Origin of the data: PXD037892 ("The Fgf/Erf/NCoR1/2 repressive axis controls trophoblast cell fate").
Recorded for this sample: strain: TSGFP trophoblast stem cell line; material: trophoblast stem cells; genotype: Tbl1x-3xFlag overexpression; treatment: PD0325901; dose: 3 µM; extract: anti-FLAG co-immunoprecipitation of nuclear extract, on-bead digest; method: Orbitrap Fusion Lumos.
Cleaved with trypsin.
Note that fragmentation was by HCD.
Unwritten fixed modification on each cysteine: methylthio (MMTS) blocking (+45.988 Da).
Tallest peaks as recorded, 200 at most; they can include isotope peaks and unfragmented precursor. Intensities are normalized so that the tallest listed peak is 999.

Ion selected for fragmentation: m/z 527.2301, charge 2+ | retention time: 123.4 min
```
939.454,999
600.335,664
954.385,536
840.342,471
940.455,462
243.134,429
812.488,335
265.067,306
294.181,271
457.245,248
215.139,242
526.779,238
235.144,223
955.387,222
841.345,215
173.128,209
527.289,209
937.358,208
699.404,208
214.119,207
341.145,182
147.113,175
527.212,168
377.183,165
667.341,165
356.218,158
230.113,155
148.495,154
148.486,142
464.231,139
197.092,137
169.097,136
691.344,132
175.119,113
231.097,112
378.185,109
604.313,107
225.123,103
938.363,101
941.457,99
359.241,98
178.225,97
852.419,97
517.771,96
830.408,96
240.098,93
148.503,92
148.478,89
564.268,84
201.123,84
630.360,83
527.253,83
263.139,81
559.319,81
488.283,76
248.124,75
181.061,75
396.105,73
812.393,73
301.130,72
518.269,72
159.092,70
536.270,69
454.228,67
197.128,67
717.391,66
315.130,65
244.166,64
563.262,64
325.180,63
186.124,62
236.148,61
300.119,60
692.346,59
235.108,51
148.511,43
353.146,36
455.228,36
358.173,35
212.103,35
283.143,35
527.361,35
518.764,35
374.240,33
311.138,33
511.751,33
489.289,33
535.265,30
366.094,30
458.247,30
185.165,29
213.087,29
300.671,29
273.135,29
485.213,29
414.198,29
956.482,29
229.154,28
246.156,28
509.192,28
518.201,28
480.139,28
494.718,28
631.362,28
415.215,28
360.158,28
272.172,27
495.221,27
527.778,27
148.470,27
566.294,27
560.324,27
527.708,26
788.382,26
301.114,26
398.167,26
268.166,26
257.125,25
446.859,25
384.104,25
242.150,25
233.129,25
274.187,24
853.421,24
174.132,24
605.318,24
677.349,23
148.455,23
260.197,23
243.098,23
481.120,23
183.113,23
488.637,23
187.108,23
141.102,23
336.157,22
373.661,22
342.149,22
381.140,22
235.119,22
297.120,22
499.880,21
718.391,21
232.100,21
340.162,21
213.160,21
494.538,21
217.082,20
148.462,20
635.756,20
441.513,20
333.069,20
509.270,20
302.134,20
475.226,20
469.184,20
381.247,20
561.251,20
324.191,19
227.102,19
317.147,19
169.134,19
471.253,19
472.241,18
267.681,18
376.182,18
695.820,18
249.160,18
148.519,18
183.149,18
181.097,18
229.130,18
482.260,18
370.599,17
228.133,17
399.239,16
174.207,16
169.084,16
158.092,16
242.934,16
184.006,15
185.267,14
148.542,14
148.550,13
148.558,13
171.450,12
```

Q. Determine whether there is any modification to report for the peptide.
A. Nope.

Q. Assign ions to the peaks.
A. 147.11 (y1 +K); 294.18 (y2 +F); 457.25 (y3 +Y); 604.31 (y4 +F); 691.34 (y5 +S); 840.34 (y6 +C); 954.39 (y7 +N); 214.12 (b2 +VN); 937.36 (y7-17); 469.18 (y7-17^2); 197.09 (b2-17); 186.12 (a2); 366.09 (internal CSF-18); 384.10 (internal CSF); 458.25 (y3 13C); 605.32 (y4 13C); 692.35 (y5 13C); 841.35 (y6 13C); 938.36 (y7-17 13C); 955.39 (y7 13C)

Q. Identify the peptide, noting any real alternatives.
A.
1) VNCSFYFK (confidence 99%)

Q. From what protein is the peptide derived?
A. Splicing factor U2AF 35 kDa subunit (U2af1, Q9D883), residues 16 to 23; it is shared, with other genes numbering 2.

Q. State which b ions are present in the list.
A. b2.

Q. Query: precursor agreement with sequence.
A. The calculated m/z equals 527.2303; accordingly, the error equals -0.3 ppm.